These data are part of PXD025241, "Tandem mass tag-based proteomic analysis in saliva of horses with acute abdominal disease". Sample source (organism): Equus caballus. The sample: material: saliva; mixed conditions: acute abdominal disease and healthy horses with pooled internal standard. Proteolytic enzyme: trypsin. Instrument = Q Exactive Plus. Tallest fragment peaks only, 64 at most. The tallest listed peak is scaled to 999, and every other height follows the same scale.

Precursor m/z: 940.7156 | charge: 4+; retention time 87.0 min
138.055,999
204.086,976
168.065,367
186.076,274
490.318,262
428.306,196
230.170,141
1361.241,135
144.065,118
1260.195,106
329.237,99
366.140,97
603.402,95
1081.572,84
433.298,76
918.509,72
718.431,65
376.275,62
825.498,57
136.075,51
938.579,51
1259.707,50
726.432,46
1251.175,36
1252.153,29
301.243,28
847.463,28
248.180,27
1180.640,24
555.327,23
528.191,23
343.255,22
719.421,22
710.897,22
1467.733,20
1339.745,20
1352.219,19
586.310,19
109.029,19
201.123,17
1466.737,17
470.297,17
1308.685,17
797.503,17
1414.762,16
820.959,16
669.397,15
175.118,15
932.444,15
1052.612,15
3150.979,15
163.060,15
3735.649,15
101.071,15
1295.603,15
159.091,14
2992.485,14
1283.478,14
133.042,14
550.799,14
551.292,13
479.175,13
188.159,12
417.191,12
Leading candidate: [TMT6plex]-VVPGSGVLNGTQVYAEDLGGK[TMT6plex] plus an N-glycan near 1241 Da; its composition is open 90%
Neutral mass: 3758.833 Da
Fragment assignments:
ion	m/z
Imm-Q	101.071
Imm-Y	136.075
HexNAc fragment	138.055
HexNAc fragment	144.065
HexNAc-2H2O	168.065
HexNAc-H2O	186.076
HexNAc	204.086
tag ion	230.170
a1+	301.243
b1+	329.237
HexHexNAc	366.140
y1+	376.275
b2+	428.306
y2+	433.298
YAED internal	479.175
y3+	490.318
Hex2HexNAc	528.191
y4+	603.402
y5+	718.431
b6+	726.432
a7+	797.503
b7+	825.498
y6+	847.463
y7+	918.509
b8+	938.579
b9+	1052.612
y8+	1081.572
y9+	1180.640
Y0++	1259.707
y10+	1308.685
Y1++	1361.241